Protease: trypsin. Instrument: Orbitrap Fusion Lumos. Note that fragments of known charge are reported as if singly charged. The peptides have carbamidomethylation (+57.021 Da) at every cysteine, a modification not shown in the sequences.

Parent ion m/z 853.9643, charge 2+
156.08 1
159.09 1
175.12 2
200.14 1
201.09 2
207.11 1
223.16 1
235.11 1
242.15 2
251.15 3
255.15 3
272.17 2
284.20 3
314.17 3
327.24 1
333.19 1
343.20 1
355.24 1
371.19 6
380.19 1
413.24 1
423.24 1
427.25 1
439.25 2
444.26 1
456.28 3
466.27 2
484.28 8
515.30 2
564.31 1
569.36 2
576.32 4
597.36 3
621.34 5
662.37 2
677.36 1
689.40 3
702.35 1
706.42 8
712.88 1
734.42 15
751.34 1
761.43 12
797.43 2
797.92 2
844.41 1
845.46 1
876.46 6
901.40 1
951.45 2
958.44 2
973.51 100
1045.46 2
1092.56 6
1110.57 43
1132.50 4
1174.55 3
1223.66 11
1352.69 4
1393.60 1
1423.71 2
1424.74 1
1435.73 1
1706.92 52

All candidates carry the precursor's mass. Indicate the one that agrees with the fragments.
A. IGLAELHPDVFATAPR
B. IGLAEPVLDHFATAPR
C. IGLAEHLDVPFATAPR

A, sequence IGLAELHPDVFATAPR. Ion matches (b and y): 18 for A, 13 for B and 16 for C.

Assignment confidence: confident
Assignments: y1 at 175.12, y2 at 272.17, y3 at 343.20, y4 at 444.26, y5 at 515.30, y6 at 662.37, y7 at 761.43, y8 at 876.46, y9 at 973.51, y10 at 1110.57, y11 at 1223.66, y12 at 1352.69, y15++ at 797.43, b3 at 284.20, b4 at 355.24, b5 at 484.28, b6 at 597.36, b7 at 734.42, y2-NH3 at 255.15, y10-H2O at 1092.56, b5-H2O at 466.27, a5 at 456.28, a6 at 569.36, a7 at 706.42, prec-NH3++ at 845.46, prec at 1706.92, internal AE at 201.09, internal LH-CO at 223.16, internal GLA at 242.15, internal LH at 251.15, internal LAE at 314.17, internal GLAE at 371.19, internal ELH at 380.19, internal LAEL at 427.25